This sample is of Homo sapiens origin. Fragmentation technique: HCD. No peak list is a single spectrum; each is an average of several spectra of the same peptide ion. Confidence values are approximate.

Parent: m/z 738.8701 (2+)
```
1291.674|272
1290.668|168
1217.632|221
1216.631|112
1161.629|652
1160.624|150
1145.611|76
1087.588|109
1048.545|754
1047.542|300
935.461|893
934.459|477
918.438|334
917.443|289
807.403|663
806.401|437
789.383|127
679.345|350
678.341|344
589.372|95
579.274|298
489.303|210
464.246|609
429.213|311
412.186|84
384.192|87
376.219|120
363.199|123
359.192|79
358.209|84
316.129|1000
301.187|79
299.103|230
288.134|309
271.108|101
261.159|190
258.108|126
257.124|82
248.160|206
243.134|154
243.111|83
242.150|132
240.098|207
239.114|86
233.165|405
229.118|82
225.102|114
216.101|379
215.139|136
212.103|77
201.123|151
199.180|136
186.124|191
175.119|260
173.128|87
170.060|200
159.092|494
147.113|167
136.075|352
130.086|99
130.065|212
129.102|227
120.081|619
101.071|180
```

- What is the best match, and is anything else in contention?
  WELLQQVNTSTGT
Estimated probability: 0.99

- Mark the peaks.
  {"101.071": "Imm-Q", "159.092": "Imm-W", "288.134": "a2+", "316.129": "b2+", "429.213": "b3+", "679.345": "y7+", "789.383": "y8-H2O+", "807.403": "y8+", "917.443": "y9-H2O+", "918.438": "y9-NH3+", "935.461": "y9+", "1048.545": "y10+", "1161.629": "y11+", "1290.668": "y12+"}

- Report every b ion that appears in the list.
  b2 and b3.

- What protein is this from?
  Keratin, type II cytoskeletal 1b (KRT77, Q7Z794), residues 196 to 208.